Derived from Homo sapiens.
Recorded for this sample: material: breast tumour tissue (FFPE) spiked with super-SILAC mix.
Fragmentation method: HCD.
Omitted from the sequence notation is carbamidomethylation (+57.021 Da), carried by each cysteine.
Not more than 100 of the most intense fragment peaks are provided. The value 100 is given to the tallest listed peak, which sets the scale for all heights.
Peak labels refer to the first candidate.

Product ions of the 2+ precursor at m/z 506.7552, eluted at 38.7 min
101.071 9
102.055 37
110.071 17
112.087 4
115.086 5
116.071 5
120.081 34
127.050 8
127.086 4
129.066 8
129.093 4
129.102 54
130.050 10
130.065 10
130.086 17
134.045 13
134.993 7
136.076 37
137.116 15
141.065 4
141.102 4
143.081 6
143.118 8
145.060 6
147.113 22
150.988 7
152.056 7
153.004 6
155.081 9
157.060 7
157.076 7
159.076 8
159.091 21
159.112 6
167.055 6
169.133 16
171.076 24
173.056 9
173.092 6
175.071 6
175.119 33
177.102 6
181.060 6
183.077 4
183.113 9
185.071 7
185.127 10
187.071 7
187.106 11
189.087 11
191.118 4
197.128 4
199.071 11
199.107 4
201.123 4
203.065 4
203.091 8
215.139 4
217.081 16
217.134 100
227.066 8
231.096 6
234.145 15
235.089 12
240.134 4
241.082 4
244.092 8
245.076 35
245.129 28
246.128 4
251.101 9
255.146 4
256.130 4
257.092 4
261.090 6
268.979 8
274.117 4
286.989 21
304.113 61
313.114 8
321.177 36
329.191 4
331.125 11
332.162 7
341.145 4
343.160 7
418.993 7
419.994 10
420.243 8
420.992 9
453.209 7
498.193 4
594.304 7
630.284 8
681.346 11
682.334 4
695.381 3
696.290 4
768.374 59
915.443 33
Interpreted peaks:
147.113 → y1+
234.145 → y2+
321.177 → y3+
420.243 → y4+
594.304 → y6+
681.346 → y7+
768.374 → y8+
915.443 → y9+
245.129 → b2+
332.162 → b3+
129.102 → y1-H2O+
130.086 → y1-NH3+
217.134 → a2+
120.081 → F immonium
Peptide: PFSSSSVSSK
Conf.: 99%
Modified residues: none
Calculated mass: 1011.4873 Da
Precursor error: +8.4 ppm
Backbone bonds with an ion: 8 of 9
Source protein: Epidermal growth factor receptor substrate 15-like 1 (EPS15L1, Q9UBC2)
Species: Homo sapiens